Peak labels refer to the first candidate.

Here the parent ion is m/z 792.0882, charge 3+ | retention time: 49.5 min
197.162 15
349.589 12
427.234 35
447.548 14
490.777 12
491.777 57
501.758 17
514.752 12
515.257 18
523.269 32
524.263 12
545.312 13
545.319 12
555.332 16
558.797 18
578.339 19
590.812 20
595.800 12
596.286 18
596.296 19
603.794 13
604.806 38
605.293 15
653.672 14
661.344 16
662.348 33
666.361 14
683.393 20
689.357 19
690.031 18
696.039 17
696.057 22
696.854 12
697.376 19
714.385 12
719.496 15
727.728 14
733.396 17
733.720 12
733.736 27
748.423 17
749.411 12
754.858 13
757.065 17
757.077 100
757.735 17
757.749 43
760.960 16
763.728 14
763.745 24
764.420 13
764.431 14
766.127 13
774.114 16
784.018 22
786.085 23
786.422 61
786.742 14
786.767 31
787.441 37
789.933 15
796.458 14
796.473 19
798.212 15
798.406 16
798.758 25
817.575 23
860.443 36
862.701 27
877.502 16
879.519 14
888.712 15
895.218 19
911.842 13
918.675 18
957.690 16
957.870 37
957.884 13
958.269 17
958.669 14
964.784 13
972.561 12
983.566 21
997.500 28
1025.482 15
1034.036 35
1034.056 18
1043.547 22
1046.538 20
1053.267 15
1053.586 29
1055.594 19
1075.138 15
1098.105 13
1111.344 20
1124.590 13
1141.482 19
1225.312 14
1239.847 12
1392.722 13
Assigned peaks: y4 at 427.234, y8++ at 491.777, b10-NH3++ at 514.752, b10++ at 523.269, b5 at 545.312, y5 at 555.332, b11-H2O++ at 595.800, b11-NH3++ at 596.286, b11++ at 604.806, b12++ at 661.344, y6-NH3 at 666.361, y6 at 683.393, b13++ at 696.854, y13-NH3++ at 749.411, prec-H2O+++ at 786.085, prec-NH3+++ at 786.422, y7 at 796.473, b8 at 860.443, b18-H2O++ at 1034.036, y18++ at 1046.538, y9 at 1053.586, b13 at 1392.722
First choice: KPGVYTDVANYLAWIQKHIAS
Confidence in the match: 0.99
Modifications: none; Calculated mass: 2373.2481 Da; Precursor mass error: -2.2 ppm; Bonds covered: 11 of 20; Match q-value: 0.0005; Protein match: Coagulation factor XII (F12, Q80YC5); Species: Mus musculus; Measured neutral mass: 2373.243 Da; Residues the ladder does not order: K1-G3, V4-Y5, T6-V8, A9-N10, H18-S21

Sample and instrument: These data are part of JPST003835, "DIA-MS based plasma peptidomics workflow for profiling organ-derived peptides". Sample from Mus musculus. The sample: material: plasma; extract: endogenous peptide extract. Undigested sample; no protease applied. What were the spectra measured on? timsTOF HT.